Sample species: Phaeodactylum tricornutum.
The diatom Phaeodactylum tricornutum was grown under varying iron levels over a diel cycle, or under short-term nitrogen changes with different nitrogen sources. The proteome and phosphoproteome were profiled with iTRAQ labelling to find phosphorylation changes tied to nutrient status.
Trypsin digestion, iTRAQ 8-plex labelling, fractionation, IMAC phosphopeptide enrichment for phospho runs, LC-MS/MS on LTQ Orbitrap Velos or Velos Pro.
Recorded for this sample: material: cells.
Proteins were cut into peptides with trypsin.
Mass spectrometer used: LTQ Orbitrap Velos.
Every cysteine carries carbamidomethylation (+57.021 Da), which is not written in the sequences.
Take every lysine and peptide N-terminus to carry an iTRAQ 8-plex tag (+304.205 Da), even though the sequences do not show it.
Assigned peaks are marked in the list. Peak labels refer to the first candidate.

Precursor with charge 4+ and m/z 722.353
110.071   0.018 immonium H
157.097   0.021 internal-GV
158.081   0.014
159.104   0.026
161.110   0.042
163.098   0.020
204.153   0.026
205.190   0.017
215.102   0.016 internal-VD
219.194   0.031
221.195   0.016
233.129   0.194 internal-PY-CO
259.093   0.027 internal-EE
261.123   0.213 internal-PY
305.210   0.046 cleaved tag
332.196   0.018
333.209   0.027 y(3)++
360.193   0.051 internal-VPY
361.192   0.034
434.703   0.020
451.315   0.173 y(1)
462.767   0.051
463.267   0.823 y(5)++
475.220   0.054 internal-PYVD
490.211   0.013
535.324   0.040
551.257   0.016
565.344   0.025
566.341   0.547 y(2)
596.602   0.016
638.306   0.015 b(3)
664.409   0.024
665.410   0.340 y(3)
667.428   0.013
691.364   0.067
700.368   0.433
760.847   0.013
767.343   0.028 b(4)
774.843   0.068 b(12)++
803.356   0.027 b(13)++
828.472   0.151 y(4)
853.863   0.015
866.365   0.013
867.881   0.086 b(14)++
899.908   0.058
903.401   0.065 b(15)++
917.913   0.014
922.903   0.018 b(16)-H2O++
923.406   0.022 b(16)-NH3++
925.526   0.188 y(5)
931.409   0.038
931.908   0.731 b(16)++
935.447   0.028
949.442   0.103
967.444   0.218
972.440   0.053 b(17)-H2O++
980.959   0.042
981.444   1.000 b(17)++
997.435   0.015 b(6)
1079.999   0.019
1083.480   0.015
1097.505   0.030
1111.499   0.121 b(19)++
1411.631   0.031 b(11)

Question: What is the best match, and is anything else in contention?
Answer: GM(+15.99)EETEGTNAAHGEAGVPYVDK
Probability: 99%
Next best: none

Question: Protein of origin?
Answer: Transketolase (PTTT1_LOCUS46362, A0A8J9SVE5), residues 269 to 290.